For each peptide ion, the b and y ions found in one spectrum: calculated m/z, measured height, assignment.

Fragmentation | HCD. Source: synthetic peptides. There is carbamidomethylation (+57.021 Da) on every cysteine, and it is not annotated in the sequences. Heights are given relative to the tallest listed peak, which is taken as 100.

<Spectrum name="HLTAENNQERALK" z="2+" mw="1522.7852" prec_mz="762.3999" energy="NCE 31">
<x>251.1503 352.1979 423.2350 632.8051 637.3284 689.3471 693.8704 858.4792 972.5221 1101.5647 1172.6018 1273.6495 1386.7335</x>
<int>100 11 6 13 10 24 18 6 15 10 27 96 18</int>
<assignment>"b_2" "b_3" "b_4" "b_11(2+)" "y_11(2+)" "b_12(2+)" "y_12(2+)" "y_7" "y_8" "y_9" "y_10" "y_11" "y_12"</assignment>
</Spectrum>

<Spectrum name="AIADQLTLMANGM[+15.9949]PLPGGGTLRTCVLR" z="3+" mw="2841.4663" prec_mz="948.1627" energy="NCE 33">
<x>175.1190 185.1284 256.1656 288.2030 371.1925 499.2511 612.3351 643.8535 713.3828 748.9219 850.9504 907.9718 943.4904 957.5074 1009.0106 1065.5526 1116.0765</x>
<int>85 95 29 14 24 26 16 83 23 100 18 38 39 18 33 24 36</int>
<assignment>"y_1" "b_2" "b_3" "y_2" "b_4" "b_5" "b_6" "y_12(2+)" "b_7" "y_14(2+)" "y_16(2+)" "y_17(2+)" "y_18(2+)" "b_9" "y_19(2+)" "y_20(2+)" "y_21(2+)"</assignment>
</Spectrum>

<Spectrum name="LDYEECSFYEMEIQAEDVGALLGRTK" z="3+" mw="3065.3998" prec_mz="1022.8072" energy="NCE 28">
<x>229.1183 392.1816 461.2831 521.2242 574.3671 615.3461 650.2668 679.3754 687.4512 735.9174 810.2974 815.5098 865.9589 914.5782 930.4802 1012.0119 1029.6051 1085.5460 1129.0621 1209.0774 1229.6848 1273.5988 1338.1200 1357.7434 1419.6517 1470.8275</x>
<int>30 22 14 26 15 8 21 14 12 14 8 24 30 17 29 78 12 41 92 100 26 92 50 17 12 12</int>
<assignment>"b_2" "b_3" "y_4" "b_4" "y_5" "y_12(2+)" "b_5" "y_13(2+)" "y_6" "y_14(2+)" "b_6" "y_8" "y_16(2+)" "y_9" "y_17(2+)" "y_18(2+)" "y_10" "y_19(2+)" "y_20(2+)" "y_21(2+)" "y_12" "y_22(2+)" "y_23(2+)" "y_13" "y_24(2+)" "y_14"</assignment>
</Spectrum>

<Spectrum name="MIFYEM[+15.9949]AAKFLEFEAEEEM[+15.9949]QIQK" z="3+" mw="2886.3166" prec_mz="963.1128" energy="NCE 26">
<x>147.1128 245.1318 275.1714 516.3140 551.2590 624.7932 663.3494 745.8566 792.3920 819.3907 921.4346 1050.4772 1121.5143 1248.5691 1248.5792 1250.5569 1361.6632 1490.7058</x>
<int>77 100 70 48 39 45 52 62 77 43 89 97 94 62 62 73 60 53</int>
<assignment>"y_1" "b_2" "y_2" "y_4" "b_9(2+)" "b_10(2+)" "y_5" "b_12(2+)" "y_6" "b_13(2+)" "y_7" "y_8" "y_9" "y_20(2+)" "b_10" "y_10" "b_11" "b_12"</assignment>
</Spectrum>

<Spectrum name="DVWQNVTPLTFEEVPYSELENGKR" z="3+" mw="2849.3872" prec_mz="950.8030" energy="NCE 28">
<x>175.1190 215.1026 401.1819 474.2783 529.2405 596.8015 643.2834 646.3357 716.4050 742.3519 843.3995 845.4476 899.4363 932.4796 1004.5048 1055.0286 1095.5430 1104.5627 1161.5842 1192.5957 1291.6641 1420.7067</x>
<int>18 11 28 9 14 48 17 5 6 25 7 7 15 16 64 67 6 16 27 100 8 6</int>
<assignment>"y_1" "b_2" "b_3" "y_4" "b_4" "y_10(2+)" "b_5" "y_11(2+)" "y_6" "b_6" "b_7" "y_7" "y_15(2+)" "y_8" "y_17(2+)" "y_18(2+)" "y_9" "y_19(2+)" "y_20(2+)" "y_10" "y_11" "y_12"</assignment>
</Spectrum>

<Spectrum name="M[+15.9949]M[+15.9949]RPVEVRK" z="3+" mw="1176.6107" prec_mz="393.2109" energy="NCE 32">
<x>147.1128 201.6448 303.2139 364.2267 402.2823 442.2773 515.7949 531.3250 630.3933 727.4461</x>
<int>48 29 20 29 67 47 26 100 26 38</int>
<assignment>"y_1" "y_3(2+)" "y_2" "y_6(2+)" "y_3" "y_7(2+)" "y_8(2+)" "y_4" "y_5" "y_6"</assignment>
</Spectrum>

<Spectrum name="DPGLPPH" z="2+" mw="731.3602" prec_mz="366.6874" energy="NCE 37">
<x>156.0768 213.0870 253.1295 270.1085 309.1739 350.1823 520.2878</x>
<int>100 27 63 25 3 89 3</int>
<assignment>"y_1" "b_2" "y_2" "b_3" "y_6(2+)" "y_3" "y_5"</assignment>
</Spectrum>

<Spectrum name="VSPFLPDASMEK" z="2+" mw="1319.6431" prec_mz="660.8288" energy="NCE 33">
<x>147.1128 187.1077 276.1554 284.1605 389.1760 407.1959 431.2289 445.7180 494.2279 544.3130 565.2650 567.7786 611.2946 680.2920 777.3447 890.4288 1037.4972 1134.5499 1221.5820</x>
<int>4 6 2 1 5 3 3 3 5 2 14 25 2 3 100 30 14 9 1</int>
<assignment>"y_1" "b_2" "y_2" "b_3" "y_7(2+)" "y_3" "b_4" "y_8(2+)" "y_4" "b_5" "y_5" "y_10(2+)" "y_11(2+)" "y_6" "y_7" "y_8" "y_9" "y_10" "y_11"</assignment>
</Spectrum>

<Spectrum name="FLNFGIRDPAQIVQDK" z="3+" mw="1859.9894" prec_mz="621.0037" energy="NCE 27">
<x>147.1128 261.1598 262.1397 301.6790 365.7083 375.2027 390.1983 424.7425 449.7533 482.2560 489.2667 522.2711 530.7823 566.3009 579.2925 585.3173 602.3508 630.3302 641.8593 670.3701 686.8723 730.4094 736.4064 743.9042 800.9257 848.4777 857.4678 898.4993 963.5047 1013.5262 1131.5946 1169.6273 1259.6531 1339.7328</x>
<int>3 20 3 1 1 11 4 1 1 1 6 2 1 1 1 5 5 2 5 37 1 4 1 28 100 1 11 4 1 1 1 1 1 1</int>
<assignment>"y_1" "b_2" "y_2" "y_5(2+)" "y_6(2+)" "b_3" "y_3" "b_7(2+)" "y_8(2+)" "b_8(2+)" "y_4" "b_4" "b_9(2+)" "b_10(2+)" "b_5" "y_10(2+)" "y_5" "b_11(2+)" "y_11(2+)" "y_12(2+)" "b_12(2+)" "y_6" "b_13(2+)" "y_13(2+)" "y_14(2+)" "b_7" "y_15(2+)" "y_8" "b_8" "y_9" "b_10" "y_10" "b_11" "y_12"</assignment>
</Spectrum>